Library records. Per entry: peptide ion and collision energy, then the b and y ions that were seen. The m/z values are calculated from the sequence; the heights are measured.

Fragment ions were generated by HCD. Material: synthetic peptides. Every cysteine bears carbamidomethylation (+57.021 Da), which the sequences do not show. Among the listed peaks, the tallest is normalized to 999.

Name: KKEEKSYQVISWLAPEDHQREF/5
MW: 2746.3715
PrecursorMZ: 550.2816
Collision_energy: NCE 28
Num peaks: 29
129.1022 189 b2^2+
166.0863 211 y1
226.1186 44 y3^2+
353.1614 67 y8^3+
358.6774 33 y5^2+
376.8405 33 y9^3+
416.1908 22 y6^2+
440.9101 22 b11^3+
451.2299 22 y3
480.7121 33 y7^2+
502.9366 11 b12^3+
511.2693 111 b8^2+
515.2824 11 b4
529.2385 999 y8^2+
560.8035 377 b9^2+
564.7571 599 y9^2+
579.2885 44 y4
617.3455 133 b10^2+
621.2991 222 y10^2+
660.8615 200 b11^2+
714.3387 55 y11^2+
716.3475 100 y5
753.9012 200 b12^2+
757.8548 133 y12^2+
810.4432 44 b13^2+
831.3744 55 y6
960.4170 33 y7
1057.4697 111 y8
1128.5068 22 y9

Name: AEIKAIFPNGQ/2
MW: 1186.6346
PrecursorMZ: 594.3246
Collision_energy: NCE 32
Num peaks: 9
201.0870 330 b2
314.1711 160 b3
442.2660 150 b4
513.3031 649 b5
562.2620 480 y5
626.3872 999 b6
675.3461 40 y6
874.4781 40 y8
987.5622 40 y9

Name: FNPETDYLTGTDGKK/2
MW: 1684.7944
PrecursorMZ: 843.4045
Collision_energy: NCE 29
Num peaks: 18
147.1128 70 y1
262.1186 200 b2
332.2292 90 y3
447.2562 40 y4
548.3038 20 y5
599.8011 50 y11^2+
605.3253 150 y6
664.3224 20 y12^2+
706.3730 230 y7
712.8488 999 y13^2+
769.8703 40 y14^2+
819.4570 160 y8
867.3519 10 b7
982.5204 200 y9
1097.5474 170 y10
1198.5950 340 y11
1327.6376 80 y12
1424.6903 320 y13

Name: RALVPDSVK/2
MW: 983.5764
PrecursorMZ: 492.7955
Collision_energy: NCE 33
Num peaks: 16
147.1128 819 y1
246.1812 140 y2
269.1790 20 b5^2+
333.2133 280 y3
341.2296 50 b3
370.2085 30 b7^2+
440.2980 500 b4
448.2402 20 y4
537.3508 20 b5
545.2930 170 y5
644.3614 20 y6
652.3777 999 b6
739.4097 879 b7
757.4454 20 y7
828.4825 30 y8
838.4781 290 b8

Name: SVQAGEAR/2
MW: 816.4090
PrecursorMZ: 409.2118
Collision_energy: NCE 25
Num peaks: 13
175.1190 60 y1
187.1077 340 b2
216.6137 30 y4^2+
246.1561 200 y2
252.1323 10 y5^2+
315.1663 150 b3
316.1616 210 y6^2+
365.6957 20 y7^2+
375.1987 30 y3
386.2034 40 b4
432.2201 360 y4
503.2572 569 y5
631.3158 999 y6

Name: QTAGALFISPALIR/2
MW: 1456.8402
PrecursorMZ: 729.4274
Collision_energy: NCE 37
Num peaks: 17
175.1190 250 y1
230.1135 240 b2
288.2030 50 y2
301.1506 110 b3
358.1721 40 b4
401.2871 40 y3
429.2092 50 b5
472.3242 20 y4
569.3770 280 y5
656.4090 639 y6
769.4930 689 y7
916.5615 999 y8
1029.6455 589 y9
1100.6826 160 y10
1157.7041 400 y11
1228.7412 480 y12
1329.7889 50 y13

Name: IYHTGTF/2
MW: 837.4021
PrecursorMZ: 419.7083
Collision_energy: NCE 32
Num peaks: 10
166.0863 999 y1
267.1339 100 y2
277.1547 20 b2
414.2136 330 b3
425.2031 20 y4
515.2612 60 b4
562.2620 130 y5
572.2827 110 b5
673.3304 120 b6
725.3253 200 y6

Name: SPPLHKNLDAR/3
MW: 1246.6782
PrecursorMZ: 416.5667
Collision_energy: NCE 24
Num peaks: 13
185.0921 130 b2
246.1561 180 y2
358.7061 30 y6^2+
361.1830 20 y3
427.2356 140 y7^2+
474.2671 20 y4
483.7776 50 y8^2+
501.7720 20 b9^2+
532.3040 999 y9^2+
580.8304 60 y10^2+
588.3100 60 y5
716.4050 40 y6
853.4639 30 y7

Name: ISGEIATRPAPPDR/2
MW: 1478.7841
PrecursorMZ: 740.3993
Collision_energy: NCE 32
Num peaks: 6
175.1190 999 y1
387.1874 285 b4
547.3036 428 b11^2+
652.3413 428 y6
828.4574 143 b8
1305.6797 571 b13

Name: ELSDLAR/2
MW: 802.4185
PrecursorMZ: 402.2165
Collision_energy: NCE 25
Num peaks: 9
175.1190 150 y1
243.1339 90 b2
246.1561 370 y2
281.1532 130 y5^2+
337.6952 10 y6^2+
359.2401 470 y3
474.2671 300 y4
561.2991 999 y5
674.3832 40 y6

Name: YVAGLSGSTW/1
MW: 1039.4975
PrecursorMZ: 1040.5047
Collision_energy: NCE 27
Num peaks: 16
205.0972 250 y1
263.1390 480 b2
306.1448 659 y2
334.1761 340 b3
391.1976 919 b4
393.1768 160 y3
504.2816 999 b5
537.2303 919 y5
591.3137 609 b6
648.3351 519 b7
650.3144 340 y6
707.3359 599 y7
735.3672 430 b8
778.3730 929 y8
836.4149 270 b9
877.4414 30 y9

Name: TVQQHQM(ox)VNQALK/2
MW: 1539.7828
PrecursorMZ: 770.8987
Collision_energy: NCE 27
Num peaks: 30
147.1128 320 y1
201.1234 240 b2
260.1969 500 y2
329.1819 340 b3
331.2340 260 y3
457.2405 170 b4
459.2926 140 y4
541.7560 110 b9^2+
542.7820 230 y9^2+
573.3355 400 y5
594.2994 350 b5
605.7853 529 b10^2+
606.8113 280 y10^2+
641.3038 500 b11^2+
670.8406 999 y11^2+
672.4039 130 y6
697.8459 120 b12^2+
720.3748 130 y12^2+
722.3580 300 b6
819.4393 190 y7
869.3934 90 b7
947.4979 559 y8
968.4619 300 b8
1082.5048 140 b9
1084.5568 629 y9
1210.5634 130 b10
1212.6154 250 y10
1281.6005 280 b11
1340.6740 140 y11
1394.6846 190 b12